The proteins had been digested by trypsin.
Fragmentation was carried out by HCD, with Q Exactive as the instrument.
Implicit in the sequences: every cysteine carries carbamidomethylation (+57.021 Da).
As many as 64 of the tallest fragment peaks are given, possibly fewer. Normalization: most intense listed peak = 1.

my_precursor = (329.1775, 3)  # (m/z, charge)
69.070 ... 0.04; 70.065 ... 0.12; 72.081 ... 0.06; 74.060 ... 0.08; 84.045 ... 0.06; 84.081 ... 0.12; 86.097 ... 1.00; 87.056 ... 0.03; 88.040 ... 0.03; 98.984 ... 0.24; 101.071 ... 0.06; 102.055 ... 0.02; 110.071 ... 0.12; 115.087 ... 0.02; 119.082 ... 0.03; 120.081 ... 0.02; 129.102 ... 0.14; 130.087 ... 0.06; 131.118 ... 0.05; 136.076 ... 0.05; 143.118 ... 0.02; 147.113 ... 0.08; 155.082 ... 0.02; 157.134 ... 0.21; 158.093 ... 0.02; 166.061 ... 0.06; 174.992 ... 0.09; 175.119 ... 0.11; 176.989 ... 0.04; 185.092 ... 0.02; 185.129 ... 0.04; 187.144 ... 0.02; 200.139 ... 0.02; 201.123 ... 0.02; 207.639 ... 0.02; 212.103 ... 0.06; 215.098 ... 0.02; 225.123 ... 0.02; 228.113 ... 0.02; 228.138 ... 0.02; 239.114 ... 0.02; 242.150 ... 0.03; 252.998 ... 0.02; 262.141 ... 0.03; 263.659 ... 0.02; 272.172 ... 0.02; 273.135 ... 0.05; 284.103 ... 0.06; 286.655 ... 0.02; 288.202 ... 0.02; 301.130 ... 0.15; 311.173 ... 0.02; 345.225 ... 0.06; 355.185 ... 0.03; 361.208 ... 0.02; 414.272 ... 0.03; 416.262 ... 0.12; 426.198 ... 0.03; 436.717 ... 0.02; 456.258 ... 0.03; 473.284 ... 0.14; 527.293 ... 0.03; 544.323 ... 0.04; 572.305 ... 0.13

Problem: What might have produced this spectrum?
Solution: IYHPNVDK
P(correct): 99%

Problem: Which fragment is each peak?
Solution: 70.065 immonium P, 72.081 immonium V, 74.060 y1^2+, 84.081 immonium K-17, 86.097 immonium L/I, 87.056 immonium N, 88.040 immonium D, 110.071 immonium H, 129.102 y1-18, 130.087 y1-17, 136.076 immonium Y, 147.113 y1, 212.103 int. PN, 262.141 y2, 273.135 int. YH-28, 286.655 y5^2+, 301.130 int. YH, 311.173 int. PNV, 355.185 y6^2+, 361.208 y3, 426.198 int. PNVD, 436.717 y7^2+, 572.305 y5

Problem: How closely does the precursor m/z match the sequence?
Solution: The m/z should be 329.1749 in theory, so the error is +7.9 ppm.

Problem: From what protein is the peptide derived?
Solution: Ubiquitin-conjugating enzyme E2 N (Ube2n, P61089), residues 75 to 82.